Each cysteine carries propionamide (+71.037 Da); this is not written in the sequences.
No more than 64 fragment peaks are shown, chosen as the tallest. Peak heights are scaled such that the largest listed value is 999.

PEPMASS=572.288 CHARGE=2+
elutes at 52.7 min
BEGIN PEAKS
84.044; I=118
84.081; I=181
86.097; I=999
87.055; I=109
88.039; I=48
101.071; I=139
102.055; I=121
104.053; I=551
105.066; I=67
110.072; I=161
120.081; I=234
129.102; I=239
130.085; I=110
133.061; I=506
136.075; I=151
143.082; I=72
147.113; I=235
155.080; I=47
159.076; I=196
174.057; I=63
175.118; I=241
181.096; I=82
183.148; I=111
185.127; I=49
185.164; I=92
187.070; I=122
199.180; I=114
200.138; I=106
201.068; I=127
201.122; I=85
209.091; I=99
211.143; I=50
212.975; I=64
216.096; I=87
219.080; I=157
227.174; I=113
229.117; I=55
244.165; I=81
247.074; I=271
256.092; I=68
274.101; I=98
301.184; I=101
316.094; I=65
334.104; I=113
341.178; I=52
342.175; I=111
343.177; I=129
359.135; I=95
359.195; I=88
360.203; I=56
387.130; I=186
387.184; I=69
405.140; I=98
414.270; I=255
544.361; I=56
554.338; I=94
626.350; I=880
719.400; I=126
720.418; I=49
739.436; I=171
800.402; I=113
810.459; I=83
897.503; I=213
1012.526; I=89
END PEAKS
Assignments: y1 at 147.113, y2 at 244.165, y3 at 301.184, y4 at 414.270, y6 at 626.350, y7 at 739.436, y8 at 810.459, y9 at 897.503, y10 at 1012.526, b2 at 247.074, b3 at 334.104, b4 at 405.140, y1-H2O at 129.102, y1-NH3 at 130.085, b3-H2O at 316.094, b4-H2O at 387.130, a2 at 219.080, internal GP at 155.080, internal SA at 159.076, internal IP-CO at 183.148, internal AI at 185.127, internal DL-CO at 201.122, internal IP at 211.143, internal DL at 229.117, internal DSA-H2O at 256.092, internal DSA at 274.101, internal DSAI at 387.184, immonium K-NH3 at 84.081, immonium L/I at 86.097, immonium D at 88.039, immonium M at 104.053
Potential peptides:
* MDSAIPDLGPK - 99%
PTMs: none
Formula: C49H82N12O17S
Intensity explained: 60%
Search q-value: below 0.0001
Protein's organism: Bos taurus
Neutral mass: 1142.561 Da

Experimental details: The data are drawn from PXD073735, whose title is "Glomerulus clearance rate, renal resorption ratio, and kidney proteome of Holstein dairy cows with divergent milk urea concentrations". Sample origin: Bos taurus. Recorded for this sample: strain: German Holstein; material: kidney cortex and medulla; medium: total mixed ration, 15% crude protein. Cleaved with trypsin. Measured on Q Exactive HF.